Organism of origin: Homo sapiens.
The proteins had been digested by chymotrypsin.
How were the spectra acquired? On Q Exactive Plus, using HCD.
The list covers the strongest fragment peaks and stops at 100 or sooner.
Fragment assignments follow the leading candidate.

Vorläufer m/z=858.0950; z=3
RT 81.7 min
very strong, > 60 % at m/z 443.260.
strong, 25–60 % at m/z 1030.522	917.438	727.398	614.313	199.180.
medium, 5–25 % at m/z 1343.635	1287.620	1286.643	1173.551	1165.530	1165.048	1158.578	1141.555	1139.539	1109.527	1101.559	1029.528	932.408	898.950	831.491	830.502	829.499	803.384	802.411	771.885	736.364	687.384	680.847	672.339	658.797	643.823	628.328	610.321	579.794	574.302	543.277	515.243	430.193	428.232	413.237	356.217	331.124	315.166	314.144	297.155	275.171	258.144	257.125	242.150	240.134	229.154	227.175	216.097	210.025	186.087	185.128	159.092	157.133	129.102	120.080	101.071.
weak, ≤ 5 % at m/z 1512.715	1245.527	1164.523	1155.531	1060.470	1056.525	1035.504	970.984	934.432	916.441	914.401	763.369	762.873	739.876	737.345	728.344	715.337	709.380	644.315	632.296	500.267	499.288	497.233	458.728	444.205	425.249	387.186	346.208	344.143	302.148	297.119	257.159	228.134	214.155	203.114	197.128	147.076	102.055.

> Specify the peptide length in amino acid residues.
22 residues in total.

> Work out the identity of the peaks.
275.17 [y2 +QK], 346.21 [y3 +A], 443.26 [y4 +P], 574.30 [y5 +M], 687.38 [y6 +L], 802.41 [y7 +D], 917.44 [y8 +D], 1030.52 [y9 +I], 1101.56 [y10 +A], 970.98 [y17++], 1035.50 [y18++ +E], 1173.55 [y20++ +EM[Oxidation]], 227.18 [b2 +LI], 356.22 [b3 +E], 632.30 [b5 +M[Oxidation]E], 458.73 [b7++ +QR], 1029.53 [b8 +L], 1158.58 [b9 +E], 579.79 [b9++], 1286.64 [b10 +Q], 643.82 [b10++], 672.34 [b11++ +G], 736.36 [b12++ +Q], 771.89 [b13++ +A], 129.10 [y1-H2O], 257.16 [y2-H2O], 258.14 [y2-NH3], 425.25 [y4-H2O], 1165.05 [y20-NH3++], 1141.56 [b9-NH3], 762.87 [b13-H2O++], 763.37 [b13-NH3++], 199.18 [a2], 157.13 [internal-AI-CO], 185.13 [internal-AI], 186.09 [internal-QG], 257.13 [internal-GQA], 297.16 [internal-PAQ], 314.14 [internal-QGQ], 344.14 [internal-IDD], 101.07 [imm. Q], 102.06 [imm. E]

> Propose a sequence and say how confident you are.
LIEM[Oxidation]EQRLEQGQAIDDLMPAQK
Match probability: 0.99
Lower-ranked matches: -

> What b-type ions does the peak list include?
b2, b3, b5, b7, b8, b9, b10, b11, b12 and b13.

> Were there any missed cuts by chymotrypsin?
The sequence shows 3: after L1, L8 and L17.

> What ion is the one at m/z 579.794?
m/z 579.794 is due to b9++, that is, the first 9 residues (LIEMEQRLE), charge 2+.

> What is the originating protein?
Creatine kinase B-type (CKB, P12277), residues 360 to 381.